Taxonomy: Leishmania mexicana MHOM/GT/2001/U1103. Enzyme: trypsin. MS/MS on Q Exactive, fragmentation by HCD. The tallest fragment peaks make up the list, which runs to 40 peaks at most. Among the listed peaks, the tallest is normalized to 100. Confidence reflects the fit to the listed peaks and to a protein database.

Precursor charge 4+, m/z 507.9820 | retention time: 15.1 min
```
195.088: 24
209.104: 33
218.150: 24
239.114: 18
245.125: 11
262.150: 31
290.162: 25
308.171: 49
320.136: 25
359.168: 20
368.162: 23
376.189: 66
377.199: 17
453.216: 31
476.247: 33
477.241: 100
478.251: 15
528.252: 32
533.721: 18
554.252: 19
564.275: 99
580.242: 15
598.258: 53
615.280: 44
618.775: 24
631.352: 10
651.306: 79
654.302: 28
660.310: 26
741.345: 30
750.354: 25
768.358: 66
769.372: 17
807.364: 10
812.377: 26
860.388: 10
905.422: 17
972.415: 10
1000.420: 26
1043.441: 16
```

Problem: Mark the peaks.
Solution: 477.24: y4; 564.28: y5; 651.31: y6; 376.19: y3; 768.36: b8; 308.17: b3; 453.22: b9^2+; 262.15: y2; 654.30: b13^2+; 290.16: b3-H2O; 750.35: b8-H2O; 195.09: int(HG); 618.78: b12^2+; 359.17: y3-NH3; 554.25: b11^2+; 905.42: b9; 245.13: y2-NH3

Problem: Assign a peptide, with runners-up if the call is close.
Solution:
1) AVHGSSTQHMAEAASSTNSR (good, 90%)

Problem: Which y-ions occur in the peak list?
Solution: y2, y3, y4, y5 and y6.

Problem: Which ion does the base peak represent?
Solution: At m/z 477.241: y4, corresponding to the last 4 residues (TNSR), charge 1+.

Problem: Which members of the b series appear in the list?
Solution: b3, b8, b9, b11, b12 and b13.